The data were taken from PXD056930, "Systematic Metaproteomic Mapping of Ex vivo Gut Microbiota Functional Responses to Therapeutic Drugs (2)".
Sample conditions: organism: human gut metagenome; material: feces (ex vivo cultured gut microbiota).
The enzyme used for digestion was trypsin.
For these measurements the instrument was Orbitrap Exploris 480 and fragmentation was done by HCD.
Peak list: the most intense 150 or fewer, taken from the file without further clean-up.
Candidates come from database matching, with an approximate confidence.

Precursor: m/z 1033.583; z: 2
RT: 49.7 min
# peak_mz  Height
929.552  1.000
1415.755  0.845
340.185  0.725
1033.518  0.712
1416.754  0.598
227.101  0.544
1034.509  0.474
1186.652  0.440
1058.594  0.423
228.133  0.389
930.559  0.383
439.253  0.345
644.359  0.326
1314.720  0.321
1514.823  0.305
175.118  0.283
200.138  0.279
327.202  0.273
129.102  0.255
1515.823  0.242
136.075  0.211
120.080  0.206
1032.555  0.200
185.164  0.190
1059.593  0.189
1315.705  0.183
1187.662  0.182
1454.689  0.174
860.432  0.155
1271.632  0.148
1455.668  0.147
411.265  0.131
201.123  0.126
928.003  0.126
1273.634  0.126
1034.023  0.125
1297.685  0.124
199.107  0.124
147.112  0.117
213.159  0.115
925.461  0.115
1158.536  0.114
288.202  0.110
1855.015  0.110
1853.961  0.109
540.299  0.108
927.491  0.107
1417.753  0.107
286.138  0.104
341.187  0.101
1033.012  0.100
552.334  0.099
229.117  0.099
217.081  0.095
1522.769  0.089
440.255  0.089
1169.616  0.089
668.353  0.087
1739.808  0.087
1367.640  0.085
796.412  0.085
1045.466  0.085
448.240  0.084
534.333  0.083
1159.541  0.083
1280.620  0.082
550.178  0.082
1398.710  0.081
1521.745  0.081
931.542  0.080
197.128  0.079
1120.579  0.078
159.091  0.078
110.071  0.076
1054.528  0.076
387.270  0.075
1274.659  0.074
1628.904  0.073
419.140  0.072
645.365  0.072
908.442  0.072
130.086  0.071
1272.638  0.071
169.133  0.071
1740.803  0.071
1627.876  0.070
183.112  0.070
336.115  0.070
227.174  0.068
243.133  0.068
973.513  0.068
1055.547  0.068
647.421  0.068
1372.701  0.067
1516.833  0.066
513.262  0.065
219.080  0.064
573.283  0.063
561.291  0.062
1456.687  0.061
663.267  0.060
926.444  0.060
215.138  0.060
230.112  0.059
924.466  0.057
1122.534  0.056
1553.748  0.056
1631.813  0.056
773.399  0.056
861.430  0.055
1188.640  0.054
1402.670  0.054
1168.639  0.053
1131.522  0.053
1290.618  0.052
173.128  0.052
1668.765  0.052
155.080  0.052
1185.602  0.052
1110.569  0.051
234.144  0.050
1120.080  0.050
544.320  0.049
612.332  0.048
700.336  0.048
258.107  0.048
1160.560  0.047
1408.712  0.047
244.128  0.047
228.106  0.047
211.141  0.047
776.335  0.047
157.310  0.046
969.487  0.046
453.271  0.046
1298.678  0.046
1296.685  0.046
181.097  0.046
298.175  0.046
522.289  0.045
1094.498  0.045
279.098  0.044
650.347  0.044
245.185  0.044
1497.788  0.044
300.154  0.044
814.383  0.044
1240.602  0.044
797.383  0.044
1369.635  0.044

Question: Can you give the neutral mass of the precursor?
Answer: 2065.151 Da [(m/z − 1.00728) × 2].

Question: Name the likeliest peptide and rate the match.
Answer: LVPELVTQQEPGQLFVIR
Posterior probability: 0.99
Other possibilities: none

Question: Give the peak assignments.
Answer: 120.080 = F immonium; 175.118 = y1; 185.164 = a2; 213.159 = b2; 288.202 = y2; 340.185 = internal PEL; 341.187 = internal PEL 13C; 387.270 = y3; 439.253 = b4; 440.255 = b4 13C; 534.333 = y4; 540.299 = internal PELVT; 552.334 = b5; 647.421 = y5; 929.552 = y8; 930.559 = y8 13C; 1058.594 = y9; 1059.593 = y9 13C; 1120.579 = b10-NH3; 1168.639 = y10-H2O; 1169.616 = y10-NH3; 1186.652 = y10; 1187.662 = y10 13C; 1274.659 = b12-NH3; 1297.685 = y11-NH3; 1298.678 = y11-NH3 13C; 1314.720 = y11; 1415.755 = y12; 1416.754 = y12 13C; 1417.753 = y12 13C2; 1497.788 = y13-NH3; 1514.823 = y13; 1515.823 = y13 13C; 1516.833 = y13 13C2
Further peaks fit a co-eluting peptide: NLVADVSSC[+57.0215]FLSEPVDVSK, charge 2, m/z 1033.51; its peaks: 147.112 = y1; 228.133 = b2; 234.144 = y2; 327.202 = b3; 448.240 = y4; 513.262 = b5; 612.332 = b6; 644.359 = y6; 773.399 = y7; 860.432 = y8; 973.513 = y9; 1280.620 = y11; 1367.640 = y12; 1553.748 = y14; 1668.765 = y15; 1739.808 = y16